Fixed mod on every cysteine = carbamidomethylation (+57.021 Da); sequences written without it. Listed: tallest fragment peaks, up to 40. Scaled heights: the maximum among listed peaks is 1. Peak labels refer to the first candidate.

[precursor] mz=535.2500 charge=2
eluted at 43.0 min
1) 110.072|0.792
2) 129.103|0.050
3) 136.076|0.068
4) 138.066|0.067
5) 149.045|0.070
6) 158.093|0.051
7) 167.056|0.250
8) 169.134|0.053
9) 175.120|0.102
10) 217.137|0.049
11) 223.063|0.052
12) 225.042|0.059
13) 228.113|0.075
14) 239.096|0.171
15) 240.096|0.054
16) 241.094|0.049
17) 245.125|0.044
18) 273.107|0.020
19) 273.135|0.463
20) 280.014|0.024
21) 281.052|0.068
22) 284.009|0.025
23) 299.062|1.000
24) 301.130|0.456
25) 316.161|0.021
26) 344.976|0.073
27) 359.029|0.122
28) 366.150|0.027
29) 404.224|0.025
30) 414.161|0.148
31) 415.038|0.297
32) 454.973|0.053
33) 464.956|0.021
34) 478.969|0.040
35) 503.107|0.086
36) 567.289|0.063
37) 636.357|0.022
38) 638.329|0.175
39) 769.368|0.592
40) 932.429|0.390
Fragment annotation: 175.120 y1 +R; 404.224 y4 +AAS; 567.289 y5 +Y; 638.329 y6 +A; 769.368 y7 +M; 932.429 y8 +Y; 301.130 b2 +HY; 158.093 y1-NH3; 245.125 y2-NH3; 316.161 y3-NH3; 414.161 b3-H2O; 273.135 a2; 366.150 int YMA; 110.072 imm(H); 136.076 imm(Y)
Putative peptide: HYMAYAASR
Match probability: 99%
Precursor mass error: +4.1 ppm | From protein: Zinc finger protein 318 (ZNF318, Q5VUA4) | Position in protein: 793-801 | Protein's organism: Homo sapiens | Precursor neutral mass: 1068.485 Da | Residues whose order the peaks leave open: A6-S8

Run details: organism=Homo sapiens. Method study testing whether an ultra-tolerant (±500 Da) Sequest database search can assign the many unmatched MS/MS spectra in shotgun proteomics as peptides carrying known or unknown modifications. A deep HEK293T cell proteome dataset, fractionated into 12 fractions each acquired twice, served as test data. Protein cleavage by trypsin. The technique used to fragment the peptides was HCD.